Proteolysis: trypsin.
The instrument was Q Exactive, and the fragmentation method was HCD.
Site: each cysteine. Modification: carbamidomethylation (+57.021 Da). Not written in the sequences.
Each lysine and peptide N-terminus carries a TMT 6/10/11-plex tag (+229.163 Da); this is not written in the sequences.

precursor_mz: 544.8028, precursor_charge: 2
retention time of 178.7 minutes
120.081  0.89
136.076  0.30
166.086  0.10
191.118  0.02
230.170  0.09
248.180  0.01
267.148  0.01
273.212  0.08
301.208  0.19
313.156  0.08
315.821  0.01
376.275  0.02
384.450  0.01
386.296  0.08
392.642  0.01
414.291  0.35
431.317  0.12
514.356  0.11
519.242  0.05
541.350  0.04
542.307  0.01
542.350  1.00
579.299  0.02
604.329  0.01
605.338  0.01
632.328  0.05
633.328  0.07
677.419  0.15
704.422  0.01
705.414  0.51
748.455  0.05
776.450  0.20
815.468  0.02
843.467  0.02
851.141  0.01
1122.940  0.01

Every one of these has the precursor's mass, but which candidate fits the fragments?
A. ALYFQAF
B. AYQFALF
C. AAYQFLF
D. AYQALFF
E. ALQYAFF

Answer: E

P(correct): 98%
Peak identities: [(166.086, "y1+"), (313.156, "y2+"), (301.208, "b1+"), (414.291, "b2+"), (542.350, "b3+"), (705.414, "b4+"), (776.450, "b5+"), (273.212, "a1+"), (386.296, "a2+"), (514.356, "a3+"), (677.419, "a4+"), (748.455, "a5+"), (120.081, "immonium F"), (136.076, "immonium Y"), (230.170, "intact tag")]